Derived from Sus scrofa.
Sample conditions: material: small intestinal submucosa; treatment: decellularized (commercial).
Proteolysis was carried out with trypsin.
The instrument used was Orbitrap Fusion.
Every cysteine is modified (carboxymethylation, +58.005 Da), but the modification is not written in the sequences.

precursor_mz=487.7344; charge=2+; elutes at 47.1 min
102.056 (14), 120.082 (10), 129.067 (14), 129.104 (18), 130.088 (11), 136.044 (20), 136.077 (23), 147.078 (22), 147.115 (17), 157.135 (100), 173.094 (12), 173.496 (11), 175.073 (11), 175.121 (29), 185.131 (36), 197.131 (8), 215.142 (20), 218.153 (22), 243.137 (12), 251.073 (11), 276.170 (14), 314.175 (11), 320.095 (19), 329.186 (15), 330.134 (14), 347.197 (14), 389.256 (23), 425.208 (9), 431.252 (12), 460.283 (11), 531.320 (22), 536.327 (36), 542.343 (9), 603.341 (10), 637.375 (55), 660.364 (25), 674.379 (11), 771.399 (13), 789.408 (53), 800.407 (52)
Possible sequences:
- SSM[Dioxidation]TFLTR 0.90
Chemical formula: C40H67N11O15S | Mass error: +0.4 ppm | Backbone bonds with an ion: 6 of 7 | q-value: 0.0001 | Observed mass: 973.454 Da
What each peak is: 637.375: y5, 800.407: y6, 536.327: y4, 175.121: y1, 389.256: y3, 147.078: a2, 320.095: b3-H2O, 276.170: y2, 175.073: b2, 120.082: Imm-F